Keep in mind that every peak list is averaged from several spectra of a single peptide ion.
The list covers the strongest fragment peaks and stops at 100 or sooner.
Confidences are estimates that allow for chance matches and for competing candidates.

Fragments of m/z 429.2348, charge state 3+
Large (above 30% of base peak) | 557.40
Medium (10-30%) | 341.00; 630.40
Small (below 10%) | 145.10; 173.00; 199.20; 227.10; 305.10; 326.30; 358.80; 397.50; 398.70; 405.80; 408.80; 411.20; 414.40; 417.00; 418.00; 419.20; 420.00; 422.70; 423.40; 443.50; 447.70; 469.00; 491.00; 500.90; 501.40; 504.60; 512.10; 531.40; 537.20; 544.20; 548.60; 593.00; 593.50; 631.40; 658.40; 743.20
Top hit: TALDNLNFIHK - 99%
Modifications: none
Elemental formula: C58H92N16O17
Calculated monoisotopic mass: 1284.6826 Da
Matched intensity: 56%
Cleavages seen: 5 of 10
Taxon: Schizosaccharomyces pombe
Assigned peaks: 145.10 -> a2 | 173.00 -> b2 | 199.20 -> y3++ | 443.50 -> y7++ | 500.90 -> y8++ | 557.40 -> y9++ | 593.00 -> y10++

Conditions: Derived from Schizosaccharomyces pombe. Fragmentation method: CID. Low-resolution MS/MS; allow 0.5 m/z on fragment masses.